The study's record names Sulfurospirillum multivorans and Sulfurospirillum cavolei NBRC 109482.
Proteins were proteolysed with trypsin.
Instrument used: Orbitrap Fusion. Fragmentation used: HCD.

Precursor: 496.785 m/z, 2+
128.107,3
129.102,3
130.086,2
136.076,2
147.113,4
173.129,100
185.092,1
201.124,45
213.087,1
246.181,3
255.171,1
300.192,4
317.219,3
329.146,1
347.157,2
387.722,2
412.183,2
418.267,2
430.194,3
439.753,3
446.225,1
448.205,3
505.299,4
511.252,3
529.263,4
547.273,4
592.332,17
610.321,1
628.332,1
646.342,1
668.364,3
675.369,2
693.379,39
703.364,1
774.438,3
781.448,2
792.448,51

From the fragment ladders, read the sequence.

The precursor m/z of 496.785 at charge 2+ translates to a neutral mass of 991.555 Da.

y ions: C-terminus first, starting mass water plus a proton (19.018):
y1 147.113: +128.095 = K
y2 246.181: +99.068 = V
y3 317.219: +71.038 = A
y4 418.267: +101.048 = T
y5 505.299: +87.032 = S
y6 592.332: +87.033 = S
y7 693.379: +101.047 = T
y8 792.448: +99.069 = V
Going from the last y ion to the whole peptide (MH+): 200.11 = a gap that may be L/I + S, or T + V (this step gives no order)

b series, N-terminal residue first, counted from a proton (1.007):
b2 201.124: +200.117 = a gap that may be L/I + S, or T + V (this step gives no order)
b3 300.192: +99.068 = V

Result: [200.117 Da]VTSSTAVK, incomplete where a mass is shown.

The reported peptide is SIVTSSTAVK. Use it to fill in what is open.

200.117 Da is SI, whose residues add up to 200.116.
Whole peptide: calculated 991.555 Da, measured 991.555.

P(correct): 99%
Assignments: 173.129 (a2); 792.448 (y8); 201.124 (b2); 693.379 (y7); 592.332 (y6); 505.299 (y5); 147.113 (y1); 300.192 (b3); 246.181 (y2); 774.438 (y8-H2O); 317.219 (y3); 129.102 (y1-H2O); 418.267 (y4); 347.157 (int SSTA); 675.369 (y7-H2O); 387.722 (y8-H2O²⁺); 130.086 (y1-NH3)